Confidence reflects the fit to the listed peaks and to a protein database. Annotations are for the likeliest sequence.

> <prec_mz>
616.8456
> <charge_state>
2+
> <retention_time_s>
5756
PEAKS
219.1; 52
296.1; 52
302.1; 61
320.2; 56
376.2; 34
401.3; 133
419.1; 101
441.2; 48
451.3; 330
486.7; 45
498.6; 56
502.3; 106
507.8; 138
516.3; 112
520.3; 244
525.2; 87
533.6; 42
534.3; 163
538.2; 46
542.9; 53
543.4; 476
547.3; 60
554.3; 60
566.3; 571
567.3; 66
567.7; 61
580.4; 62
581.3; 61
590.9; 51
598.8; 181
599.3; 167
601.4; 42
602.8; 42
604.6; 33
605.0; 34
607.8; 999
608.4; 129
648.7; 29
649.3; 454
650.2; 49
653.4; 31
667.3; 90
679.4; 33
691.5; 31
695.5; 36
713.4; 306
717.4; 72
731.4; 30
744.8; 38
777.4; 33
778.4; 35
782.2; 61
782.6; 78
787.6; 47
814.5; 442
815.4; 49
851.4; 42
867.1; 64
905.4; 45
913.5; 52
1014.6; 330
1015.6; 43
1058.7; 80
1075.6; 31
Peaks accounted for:
mz,ion
376.2,b1
401.3,y3-H2O
419.1,y3
516.3,y4-H2O
534.3,y4
607.8,precursor-H2O^2+
814.5,b5
815.4,b5 isotope
1058.7,b7
ID: [TMTpro]-ALLPDDER
Match probability: 90%
Elemental formula: C47[13C]7H90N12[15N]2O18 | Precursor error: +2.7 ppm | Protein: Adenine DNA glycosylase (KY5_4504c, A0A291QD25) | Measured neutral mass: 1231.677 Da | Order not shown by the fragments: L2-P4, D6-E7

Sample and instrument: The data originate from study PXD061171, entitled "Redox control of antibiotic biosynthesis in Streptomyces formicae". The sample originates from Streptomyces formicae. Conditions of this sample: material: whole-cell biomass; medium: SFM agar; time: 5 days growth. Protein cleavage by trypsin. Instrument: Orbitrap Eclipse; fragmentation: CID. Low-resolution MS/MS; allow 0.5 m/z on fragment masses.